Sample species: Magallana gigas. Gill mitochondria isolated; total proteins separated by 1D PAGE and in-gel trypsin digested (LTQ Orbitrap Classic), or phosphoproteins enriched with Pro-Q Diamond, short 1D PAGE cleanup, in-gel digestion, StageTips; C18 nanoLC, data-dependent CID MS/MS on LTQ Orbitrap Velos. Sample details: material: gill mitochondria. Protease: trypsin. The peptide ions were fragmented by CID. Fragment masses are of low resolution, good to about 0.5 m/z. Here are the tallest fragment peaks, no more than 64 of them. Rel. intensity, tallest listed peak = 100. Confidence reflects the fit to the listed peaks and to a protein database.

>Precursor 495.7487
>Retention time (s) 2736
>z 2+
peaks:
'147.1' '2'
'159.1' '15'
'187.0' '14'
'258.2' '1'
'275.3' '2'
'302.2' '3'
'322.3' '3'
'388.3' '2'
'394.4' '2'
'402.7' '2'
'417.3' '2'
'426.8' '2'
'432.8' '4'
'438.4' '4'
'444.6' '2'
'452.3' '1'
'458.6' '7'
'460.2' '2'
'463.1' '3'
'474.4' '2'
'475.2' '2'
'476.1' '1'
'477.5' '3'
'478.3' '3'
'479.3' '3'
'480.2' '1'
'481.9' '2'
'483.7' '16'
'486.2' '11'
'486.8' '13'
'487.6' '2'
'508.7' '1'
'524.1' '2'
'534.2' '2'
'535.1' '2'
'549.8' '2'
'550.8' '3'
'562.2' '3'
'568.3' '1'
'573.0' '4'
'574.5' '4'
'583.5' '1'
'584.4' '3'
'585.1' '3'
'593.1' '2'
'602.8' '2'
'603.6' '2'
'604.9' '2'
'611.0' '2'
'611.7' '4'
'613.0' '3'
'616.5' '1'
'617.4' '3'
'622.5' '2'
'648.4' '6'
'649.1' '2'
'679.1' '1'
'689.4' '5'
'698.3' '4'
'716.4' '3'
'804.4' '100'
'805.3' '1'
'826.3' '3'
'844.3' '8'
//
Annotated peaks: 187.0: b2 | 302.2: b3 | 388.3: y3 | 486.8: parent-H2O(2+) | 574.5: y4 | 689.4: y5 | 698.3: b6-H2O | 716.4: b6 | 804.4: y6 | 805.3: y6 iso1 | 826.3: b7-H2O | 844.3: b7
Best candidate: SVDDWIQK (0.99)
Elemental formula: C44H67N11O15; Monoisotopic mass: 989.4818 Da; Error: +1.0 ppm; Intensity explained: 50%; Bond coverage: 6 of 7; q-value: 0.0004; Protein's organism: Magallana gigas; Precursor neutral mass: 989.483 Da